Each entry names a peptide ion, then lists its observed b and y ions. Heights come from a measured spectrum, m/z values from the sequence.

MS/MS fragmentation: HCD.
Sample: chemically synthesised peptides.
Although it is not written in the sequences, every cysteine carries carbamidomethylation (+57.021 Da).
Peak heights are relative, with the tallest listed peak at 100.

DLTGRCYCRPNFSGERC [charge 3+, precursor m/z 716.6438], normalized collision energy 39
179.048 79 y1
229.118 67 b2
330.166 11 b3
335.150 41 y2
464.192 4 y3
483.709 7 y8²⁺
521.214 26 y4
543.289 16 b5
561.759 13 y9²⁺
591.761 26 b9²⁺
608.246 49 y5
641.774 12 y10²⁺
697.309 22 b11²⁺
703.319 13 b6
723.306 38 y11²⁺
755.314 36 y6
770.843 4 b12²⁺
803.321 43 y12²⁺
814.359 5 b13²⁺
842.870 20 b14²⁺
866.383 11 b7
869.357 21 y7
907.391 36 b15²⁺
966.410 100 y8
1026.413 9 b8

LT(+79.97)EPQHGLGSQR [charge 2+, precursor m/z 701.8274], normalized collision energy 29
175.119 10 y1
303.178 3 y2
377.701 12 y7²⁺
390.210 3 y3
441.731 2 y8²⁺
447.231 18 y4
490.257 100 y9²⁺
554.778 9 y10²⁺
560.315 12 y5
617.337 49 y6
754.395 47 y7
882.454 8 y8
979.507 55 y9

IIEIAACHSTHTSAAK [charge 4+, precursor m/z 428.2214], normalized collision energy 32
147.113 37 y1
218.150 27 y2
227.175 25 b2
289.187 14 y3
307.666 5 y6²⁺
356.218 6 b3
376.219 23 y4
390.849 7 y11³⁺
401.706 5 y8²⁺
414.528 11 y12³⁺
452.223 5 y13³⁺
470.236 38 y9²⁺
477.267 27 y5
550.251 45 y10²⁺
585.770 50 y11²⁺
614.326 16 y6
617.306 3 b11²⁺
621.288 100 y12²⁺
677.830 27 y13²⁺
715.373 17 y7
742.352 13 y14²⁺
802.405 46 y8
939.464 25 y9
1099.495 6 y10
1170.532 3 y11
1241.569 2 y12

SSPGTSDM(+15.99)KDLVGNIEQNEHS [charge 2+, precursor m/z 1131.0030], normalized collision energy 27
243.109 19 y2
372.151 6 y3
486.194 9 y4
614.253 12 y5
632.252 3 b7
743.295 16 y6
815.380 6 y14²⁺
856.380 6 y7
916.410 6 y16²⁺
966.934 3 y17²⁺
970.422 3 y8
1022.410 6 b10
1027.444 34 y9
1043.971 100 y19²⁺
1078.482 19 b20²⁺
1087.487 6 y20²⁺
1126.512 9 y10
1135.494 6 b11
1234.562 12 b12
1239.596 6 y11
1354.623 6 y12

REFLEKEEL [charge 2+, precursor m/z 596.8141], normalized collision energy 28
132.102 10 y1
261.145 6 y2
390.187 3 y3
433.219 6 b3
466.745 45 b7²⁺
518.282 13 y4
531.267 100 b8²⁺
546.303 26 b4
647.325 6 y5
675.346 61 b5
803.441 48 b6
932.484 35 b7